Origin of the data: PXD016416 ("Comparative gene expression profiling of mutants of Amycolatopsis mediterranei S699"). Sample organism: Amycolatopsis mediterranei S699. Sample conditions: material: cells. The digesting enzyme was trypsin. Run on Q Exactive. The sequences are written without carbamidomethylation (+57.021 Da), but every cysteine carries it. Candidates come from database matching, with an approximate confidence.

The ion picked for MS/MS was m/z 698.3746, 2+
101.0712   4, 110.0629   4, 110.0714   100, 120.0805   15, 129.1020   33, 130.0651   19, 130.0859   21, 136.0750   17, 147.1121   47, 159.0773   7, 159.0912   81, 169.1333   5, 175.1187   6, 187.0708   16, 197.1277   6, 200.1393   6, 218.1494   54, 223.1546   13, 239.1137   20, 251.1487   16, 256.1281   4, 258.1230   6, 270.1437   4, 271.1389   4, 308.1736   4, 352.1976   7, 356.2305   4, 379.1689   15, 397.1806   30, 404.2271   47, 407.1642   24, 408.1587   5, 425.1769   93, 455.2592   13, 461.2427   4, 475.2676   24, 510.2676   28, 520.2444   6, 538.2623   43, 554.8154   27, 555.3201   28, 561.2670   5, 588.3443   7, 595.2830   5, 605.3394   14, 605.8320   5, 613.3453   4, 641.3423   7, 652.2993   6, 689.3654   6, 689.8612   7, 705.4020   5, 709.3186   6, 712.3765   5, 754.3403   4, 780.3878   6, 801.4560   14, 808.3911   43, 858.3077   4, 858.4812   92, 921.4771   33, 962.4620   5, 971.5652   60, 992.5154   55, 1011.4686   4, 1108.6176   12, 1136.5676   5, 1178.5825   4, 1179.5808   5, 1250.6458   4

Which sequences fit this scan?
DATHLGGGVLAWAK
Est. probability: 0.99

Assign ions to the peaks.
immonium H (110.0714) | y1-18 (129.1020) | y1-17 (130.0859) | y1 (147.1121) | a2 (159.0773) | immonium W (159.0912) | b2 (187.0708) | y2-18 (200.1393) | y2 (218.1494) | internal-HL-28 (223.1546) | internal-TH (239.1137) | internal-HL (251.1487) | internal-AW (258.1230) | internal-GGGV (271.1389) | internal-HLG (308.1736) | internal-THL (352.1976) | a4 (397.1806) | y3 (404.2271) | b4-18 (407.1642) | b4 (425.1769) | b10^2 (461.2427) | y4 (475.2676) | a5 (510.2676) | b5-18 (520.2444) | b5 (538.2623) | y11^2 (554.8154) | y11^2 M+1 (555.3201) | y5 (588.3443) | b6 (595.2830) | y12^2 (605.3394) | b7 (652.2993) | precursor-18^2 (689.3654) | precursor-17^2 (689.8612) | b8 (709.3186) | y8 (801.4560) | b9 (808.3911) | y9 (858.4812) | b10 (921.4771) | y10 (971.5652) | b11 (992.5154) | y11 (1108.6176) | b12 (1178.5825) | b12 M+1 (1179.5808)

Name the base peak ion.
The peak at m/z 110.0714 is assigned to immonium H, which represents the immonium ion of histidine.